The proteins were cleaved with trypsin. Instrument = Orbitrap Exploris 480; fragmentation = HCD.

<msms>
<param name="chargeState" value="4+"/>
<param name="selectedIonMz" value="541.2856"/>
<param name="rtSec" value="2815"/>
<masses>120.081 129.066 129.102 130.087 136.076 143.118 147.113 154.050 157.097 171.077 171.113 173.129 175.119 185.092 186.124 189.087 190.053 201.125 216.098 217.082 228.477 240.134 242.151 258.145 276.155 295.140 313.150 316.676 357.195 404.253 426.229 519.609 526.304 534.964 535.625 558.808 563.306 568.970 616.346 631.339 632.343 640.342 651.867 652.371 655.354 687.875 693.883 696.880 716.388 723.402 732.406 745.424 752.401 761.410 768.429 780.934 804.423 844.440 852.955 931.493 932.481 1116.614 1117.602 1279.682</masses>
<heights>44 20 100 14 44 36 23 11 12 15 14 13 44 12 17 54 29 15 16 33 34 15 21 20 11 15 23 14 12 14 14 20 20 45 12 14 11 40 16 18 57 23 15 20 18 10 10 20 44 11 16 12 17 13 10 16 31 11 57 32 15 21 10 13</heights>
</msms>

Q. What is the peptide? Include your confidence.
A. AGLSEPSQLYGKGELPMKEK (secure, 99%)

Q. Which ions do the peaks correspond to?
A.
147.113,y1
276.155,y2
404.253,y3
632.343,y5
316.676,y5++
745.424,y6
931.493,y8
1116.614,y10
558.808,y10++
1279.682,y11
640.342,y11++
696.880,y12++
804.423,y14++
852.955,y15++
568.970,y15+++
129.066,b2
242.151,b3
129.102,y1-H2O
130.087,y1-NH3
258.145,y2-H2O
631.339,y11-H2O++
687.875,y12-H2O++
752.401,y13-NH3++
844.440,y15-NH3++
295.140,int PSQ-H2O
313.150,int PSQ
357.195,int PMK
136.076,immonium Y

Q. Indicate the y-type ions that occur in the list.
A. y1, y2, y3, y5, y6, y8, y10, y11, y12, y14 and y15.

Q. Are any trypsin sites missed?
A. 2 skipped, after K12 and K18.